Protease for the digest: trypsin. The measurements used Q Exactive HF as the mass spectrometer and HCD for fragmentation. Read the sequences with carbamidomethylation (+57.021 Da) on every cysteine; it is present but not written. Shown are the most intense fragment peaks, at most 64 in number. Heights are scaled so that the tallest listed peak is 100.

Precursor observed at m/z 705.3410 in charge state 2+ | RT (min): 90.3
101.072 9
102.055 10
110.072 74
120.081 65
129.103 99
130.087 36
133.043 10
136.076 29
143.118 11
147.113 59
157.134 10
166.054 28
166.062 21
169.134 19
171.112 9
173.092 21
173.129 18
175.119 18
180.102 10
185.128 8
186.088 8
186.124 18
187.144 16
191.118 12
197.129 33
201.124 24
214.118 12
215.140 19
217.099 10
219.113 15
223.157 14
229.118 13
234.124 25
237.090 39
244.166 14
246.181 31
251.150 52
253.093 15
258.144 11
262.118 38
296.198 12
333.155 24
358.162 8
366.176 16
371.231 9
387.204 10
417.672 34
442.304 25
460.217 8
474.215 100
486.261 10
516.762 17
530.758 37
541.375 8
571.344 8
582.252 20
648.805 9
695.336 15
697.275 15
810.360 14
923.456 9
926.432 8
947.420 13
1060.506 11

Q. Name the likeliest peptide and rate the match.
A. IHDSEIHDLLAM[Oxidation]
Confidence in the match: 0.99
Also possible: none

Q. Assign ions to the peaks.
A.
imm. E 102.055
imm. H 110.072
y1 166.054
y2-CH4SO 173.092
a2 223.157
y2 237.090
b2 251.150
b3 366.176
b8^2 474.215
b9^2 530.758
b5 582.252
y11^2 648.805
b6 695.336
b8 947.420
b9 1060.506

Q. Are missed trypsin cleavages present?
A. Missed sites: 0.

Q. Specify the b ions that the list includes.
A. b2, b3, b5, b6, b8 and b9.

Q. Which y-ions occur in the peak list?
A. y1, y2 and y11.

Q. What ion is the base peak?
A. m/z 474.215 is identified as b8^2, representing the first 8 residues (IHDSEIHD), charge 2+.